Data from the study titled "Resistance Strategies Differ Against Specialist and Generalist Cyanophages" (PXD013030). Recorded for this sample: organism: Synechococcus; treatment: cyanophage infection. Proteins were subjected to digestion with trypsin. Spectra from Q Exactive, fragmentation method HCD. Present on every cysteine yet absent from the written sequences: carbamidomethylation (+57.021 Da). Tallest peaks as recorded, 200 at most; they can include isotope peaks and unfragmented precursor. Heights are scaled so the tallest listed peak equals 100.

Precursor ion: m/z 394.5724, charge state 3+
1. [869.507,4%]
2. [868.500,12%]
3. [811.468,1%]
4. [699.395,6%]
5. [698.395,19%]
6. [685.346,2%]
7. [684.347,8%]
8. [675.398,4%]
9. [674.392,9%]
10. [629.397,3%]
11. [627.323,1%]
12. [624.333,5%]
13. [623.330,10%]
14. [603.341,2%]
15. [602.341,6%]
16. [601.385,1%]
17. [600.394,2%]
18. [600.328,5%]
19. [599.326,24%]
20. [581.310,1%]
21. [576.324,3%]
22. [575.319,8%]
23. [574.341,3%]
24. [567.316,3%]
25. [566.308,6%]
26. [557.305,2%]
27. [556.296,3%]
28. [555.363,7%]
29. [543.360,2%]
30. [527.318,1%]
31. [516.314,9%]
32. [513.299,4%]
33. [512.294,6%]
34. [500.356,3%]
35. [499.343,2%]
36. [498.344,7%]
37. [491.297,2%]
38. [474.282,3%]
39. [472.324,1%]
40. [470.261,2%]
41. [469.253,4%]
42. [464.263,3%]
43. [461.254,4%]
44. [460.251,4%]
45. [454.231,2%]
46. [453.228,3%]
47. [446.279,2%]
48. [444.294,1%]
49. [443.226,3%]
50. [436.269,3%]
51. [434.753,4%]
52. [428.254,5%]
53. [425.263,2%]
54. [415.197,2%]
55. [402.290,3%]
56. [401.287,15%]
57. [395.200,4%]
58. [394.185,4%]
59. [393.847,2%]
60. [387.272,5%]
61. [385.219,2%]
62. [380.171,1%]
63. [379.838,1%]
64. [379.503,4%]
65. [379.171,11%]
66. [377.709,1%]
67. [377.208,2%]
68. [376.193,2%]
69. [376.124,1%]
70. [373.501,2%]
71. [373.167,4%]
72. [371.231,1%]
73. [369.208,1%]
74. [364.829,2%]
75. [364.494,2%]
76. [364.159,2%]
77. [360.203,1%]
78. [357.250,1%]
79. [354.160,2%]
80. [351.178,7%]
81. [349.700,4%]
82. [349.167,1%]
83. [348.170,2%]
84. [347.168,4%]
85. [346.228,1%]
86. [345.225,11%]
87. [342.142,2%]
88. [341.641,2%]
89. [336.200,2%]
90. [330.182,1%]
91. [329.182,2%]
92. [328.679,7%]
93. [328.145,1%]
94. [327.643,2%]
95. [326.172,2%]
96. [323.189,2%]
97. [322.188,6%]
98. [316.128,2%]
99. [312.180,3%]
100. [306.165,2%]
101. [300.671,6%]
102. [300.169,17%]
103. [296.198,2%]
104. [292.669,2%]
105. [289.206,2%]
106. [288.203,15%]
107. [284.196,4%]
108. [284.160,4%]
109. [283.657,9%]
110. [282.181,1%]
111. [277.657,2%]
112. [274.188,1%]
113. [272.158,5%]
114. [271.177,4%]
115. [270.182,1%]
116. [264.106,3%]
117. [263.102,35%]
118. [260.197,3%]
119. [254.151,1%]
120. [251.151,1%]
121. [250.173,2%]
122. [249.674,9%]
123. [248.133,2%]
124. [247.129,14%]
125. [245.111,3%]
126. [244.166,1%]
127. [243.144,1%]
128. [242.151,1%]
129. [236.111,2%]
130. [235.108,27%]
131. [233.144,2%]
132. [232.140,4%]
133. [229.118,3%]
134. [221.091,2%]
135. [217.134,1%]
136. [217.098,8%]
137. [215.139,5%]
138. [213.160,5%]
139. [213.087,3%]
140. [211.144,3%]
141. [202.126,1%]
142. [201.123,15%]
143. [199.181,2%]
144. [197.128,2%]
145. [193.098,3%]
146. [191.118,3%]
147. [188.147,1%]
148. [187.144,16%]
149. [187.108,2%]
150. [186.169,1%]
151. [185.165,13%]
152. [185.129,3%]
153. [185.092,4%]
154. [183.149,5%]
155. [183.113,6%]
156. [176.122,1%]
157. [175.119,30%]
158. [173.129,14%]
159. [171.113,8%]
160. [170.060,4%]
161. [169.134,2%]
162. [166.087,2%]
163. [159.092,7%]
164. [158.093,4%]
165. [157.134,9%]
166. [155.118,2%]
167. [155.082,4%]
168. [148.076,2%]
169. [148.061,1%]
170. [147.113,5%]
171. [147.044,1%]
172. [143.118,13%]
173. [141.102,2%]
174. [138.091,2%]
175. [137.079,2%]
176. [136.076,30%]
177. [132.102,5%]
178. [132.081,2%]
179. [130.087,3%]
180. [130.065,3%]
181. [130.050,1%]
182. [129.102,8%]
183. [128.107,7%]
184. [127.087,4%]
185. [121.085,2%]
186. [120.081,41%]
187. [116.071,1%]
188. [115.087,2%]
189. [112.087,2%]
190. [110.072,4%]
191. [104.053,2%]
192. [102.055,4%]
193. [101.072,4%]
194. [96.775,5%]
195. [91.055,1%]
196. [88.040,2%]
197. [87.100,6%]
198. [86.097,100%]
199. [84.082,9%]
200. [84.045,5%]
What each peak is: 86.097 (L/I immonium), 87.100 (L/I immonium M+1), 110.072 (H immonium), 112.087 (R-NH3 immonium), 158.093 (y(1)-NH3), 173.129 (a(2)), 175.119 (y(1)), 176.122 (y(1) M+1), 183.113 (b(2)-H2O), 201.123 (b(2)), 202.126 (b(2) M+1), 270.182 (internal GIV), 284.196 (internal LGI), 296.198 (b(3)-H2O), 300.169 (y(5)++), 300.671 (y(5)++ M+1), 312.180 (y(2)), 349.700 (y(6)++), 371.231 (b(4)), 425.263 (y(3)), 434.753 (y(8)++), 491.297 (y(9)++), 512.294 (y(4)), 513.299 (y(4) M+1), 581.310 (y(5)-H2O), 599.326 (y(5)), 600.328 (y(5) M+1), 698.395 (y(6)), 699.395 (y(6) M+1), 868.500 (y(8)), 869.507 (y(8) M+1)
Sequence: VTLGIVSSLHR
Certainty: firm, 99%
Runners-up: none in contention
Modifications: none
Elemental formula: C52H92N16O15
Calculated mass: 1180.6928 Da
Precursor error: +2.2 ppm
Share of listed intensity explained: 29%
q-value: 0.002
Observed mass: 1180.695 Da
Residues the ladder does not order: V1-T2